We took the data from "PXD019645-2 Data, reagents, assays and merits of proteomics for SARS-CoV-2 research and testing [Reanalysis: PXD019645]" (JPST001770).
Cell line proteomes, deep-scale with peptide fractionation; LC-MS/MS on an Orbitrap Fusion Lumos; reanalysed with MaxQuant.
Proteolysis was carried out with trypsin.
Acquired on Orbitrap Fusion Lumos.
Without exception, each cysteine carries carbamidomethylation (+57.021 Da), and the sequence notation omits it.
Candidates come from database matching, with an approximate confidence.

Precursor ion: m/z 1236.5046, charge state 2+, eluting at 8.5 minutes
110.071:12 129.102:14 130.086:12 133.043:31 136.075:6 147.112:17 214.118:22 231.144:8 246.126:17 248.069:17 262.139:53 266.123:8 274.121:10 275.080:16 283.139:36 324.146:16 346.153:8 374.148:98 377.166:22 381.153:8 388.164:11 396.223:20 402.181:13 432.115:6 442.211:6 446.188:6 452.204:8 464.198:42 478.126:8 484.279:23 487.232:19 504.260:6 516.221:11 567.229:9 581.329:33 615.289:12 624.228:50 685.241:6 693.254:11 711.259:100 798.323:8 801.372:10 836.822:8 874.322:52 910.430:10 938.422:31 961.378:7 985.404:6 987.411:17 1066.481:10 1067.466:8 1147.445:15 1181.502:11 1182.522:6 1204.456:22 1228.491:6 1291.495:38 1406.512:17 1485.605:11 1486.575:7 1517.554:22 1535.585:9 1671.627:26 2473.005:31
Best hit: VNCIQWHQDSGCLYSCSDDK, 0.99
Molecular formula: C101H150N30O37S3
Precursor error: +0.2 ppm
Bonds covered: 18 of 19
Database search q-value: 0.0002
Stretches of unproven order: V1-N2
Peak assignments: 110.071 [Imm-H], 129.102 [y1-H2O], 130.086 [y1-NH3], 133.043 [Imm-C(cam)], 136.075 [Imm-Y], 147.112 [y1], 214.118 [b2], 246.126 [internal CI-CO], 248.069 [internal SC], 262.139 [y2], 266.123 [internal HQ], 274.121 [internal CI], 275.080 [internal NC], 324.146 [internal WH], 346.153 [a3], 374.148 [b3], 377.166 [y3], 381.153 [internal HQD], 388.164 [internal NCI], 402.181 [internal CIQ], 446.188 [y4-H2O], 452.204 [internal QWH], 464.198 [y4], 487.232 [b4], 516.221 [internal NCIQ], 567.229 [internal WHQD], 615.289 [b5], 624.228 [y5], 693.254 [y6-H2O], 711.259 [y6], 801.372 [b6], 874.322 [y7], 910.430 [a7], 938.422 [b7], 987.411 [y8], 1066.481 [b8], 1147.445 [y9], 1181.502 [b9], 1204.456 [y10], 1291.495 [y11], 1406.512 [y12], 1485.605 [b12], 1517.554 [y13-NH3], 1671.627 [y14]